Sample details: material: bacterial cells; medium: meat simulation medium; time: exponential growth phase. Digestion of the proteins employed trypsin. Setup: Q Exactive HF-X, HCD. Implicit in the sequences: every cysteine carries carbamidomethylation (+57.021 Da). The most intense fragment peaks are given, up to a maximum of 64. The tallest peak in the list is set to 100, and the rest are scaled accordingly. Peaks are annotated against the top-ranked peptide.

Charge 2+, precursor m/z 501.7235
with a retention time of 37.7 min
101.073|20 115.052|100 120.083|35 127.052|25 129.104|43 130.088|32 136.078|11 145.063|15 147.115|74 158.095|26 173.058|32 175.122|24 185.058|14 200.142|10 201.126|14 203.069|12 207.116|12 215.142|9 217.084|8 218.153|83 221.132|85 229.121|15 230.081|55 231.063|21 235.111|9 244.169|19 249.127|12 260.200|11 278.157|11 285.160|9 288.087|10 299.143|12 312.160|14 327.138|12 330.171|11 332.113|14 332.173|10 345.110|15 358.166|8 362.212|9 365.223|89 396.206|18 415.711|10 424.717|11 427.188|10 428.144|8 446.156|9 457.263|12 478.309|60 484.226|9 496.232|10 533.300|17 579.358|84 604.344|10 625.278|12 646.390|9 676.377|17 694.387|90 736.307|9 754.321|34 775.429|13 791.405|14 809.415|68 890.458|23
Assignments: y1 +K at 147.12, y2 +M at 278.16, y4 +SM at 496.23, y5 +E at 625.28, y6 +E at 754.32, b2 +TF at 249.13, y1-H2O at 129.10, y1-NH3 at 130.09, y6-H2O at 736.31, a2 at 221.13, Imm-F at 120.08
Peptide call: TFEESMMK
Chance of being right: 99%
Formula: C42H67N9O15S2; Theoretical neutral mass: 1001.4198 Da; Error: +12.6 ppm; Matched intensity: 22%; Bond coverage: 5 of 7; Order taken from the database: T1-F2, S5-M6
Probable second peptide in the scan: IDEIGSEIK/2 at m/z 502.28, with b2 at 229.12, y2 at 260.20, b3 at 358.17, y5 at 533.30, y6 at 646.39, y7 at 775.43, y8 at 890.46